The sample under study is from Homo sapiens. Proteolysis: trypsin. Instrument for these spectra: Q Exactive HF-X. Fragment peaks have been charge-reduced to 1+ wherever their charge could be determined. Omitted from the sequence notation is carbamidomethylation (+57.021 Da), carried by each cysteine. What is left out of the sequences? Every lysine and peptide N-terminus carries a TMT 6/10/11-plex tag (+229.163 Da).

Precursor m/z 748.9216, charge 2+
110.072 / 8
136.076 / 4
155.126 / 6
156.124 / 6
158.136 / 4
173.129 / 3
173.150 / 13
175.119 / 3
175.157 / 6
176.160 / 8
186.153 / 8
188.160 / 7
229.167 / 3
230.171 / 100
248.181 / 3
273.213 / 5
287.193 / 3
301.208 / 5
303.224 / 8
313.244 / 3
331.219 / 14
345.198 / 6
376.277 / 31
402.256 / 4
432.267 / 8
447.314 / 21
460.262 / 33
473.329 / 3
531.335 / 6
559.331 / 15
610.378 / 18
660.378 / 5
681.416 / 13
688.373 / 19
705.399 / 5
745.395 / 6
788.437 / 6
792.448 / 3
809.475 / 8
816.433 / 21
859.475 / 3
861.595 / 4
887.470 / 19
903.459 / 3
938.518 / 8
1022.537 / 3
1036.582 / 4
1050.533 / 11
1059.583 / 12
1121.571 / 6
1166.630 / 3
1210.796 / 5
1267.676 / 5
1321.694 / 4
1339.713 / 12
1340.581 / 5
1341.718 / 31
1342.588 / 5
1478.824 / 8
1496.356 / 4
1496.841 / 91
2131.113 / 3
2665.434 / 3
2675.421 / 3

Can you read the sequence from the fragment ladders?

Precursor neutral mass is 1495.829 Da (m/z 748.9216, charge state 2+).

Reading the y ions from the C-terminus, with water plus a proton (19.018) as the start:
y1 376.277: +357.259 = K(+229.16)
y2 447.314: +71.037 = A
y3 610.378: +163.064 = Y
y4 681.416: +71.038 = A
y5 809.475: +128.059 = Q
y6 938.518: +129.043 = E
y8 1166.630: +228.112 = perhaps D + L/I, or E + V, or M + P (order unknown)
Difference between MH+ and the last y ion: 330.21 = T with the terminal +229.16

b ions: N-terminus first, starting mass one proton (1.007):
b1 331.219: +330.212 = T with the terminal +229.16
b2 460.262: +129.043 = E
b3 559.331: +99.069 = V
b4 688.373: +129.042 = E
b5 816.433: +128.060 = Q
b6 887.470: +71.037 = A
b7 1050.533: +163.063 = Y
b8 1121.571: +71.038 = A
Last b ion to MH+ minus water: 357.25 = K(+229.16)

Calculated mass 1495.829 Da; matched peptide TEVEQAYAK.

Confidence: firm
Interpreted peaks:
* 136.08 = imm. Y
* 230.17 = cleaved tag
* 303.22 = a(1)
* 331.22 = b(1)
* 376.28 = y(1)
* 432.27 = a(2)
* 447.31 = y(2)
* 460.26 = b(2)
* 531.34 = a(3)
* 559.33 = b(3)
* 610.38 = y(3)
* 660.38 = a(4)
* 681.42 = y(4)
* 688.37 = b(4)
* 788.44 = a(5)
* 792.45 = y(5)-NH3
* 809.48 = y(5)
* 816.43 = b(5)
* 859.48 = a(6)
* 887.47 = b(6)
* 938.52 = y(6)
* 1022.54 = a(7)
* 1050.53 = b(7)
* 1121.57 = b(8)
* 1166.63 = y(8)
* 1496.84 = precursor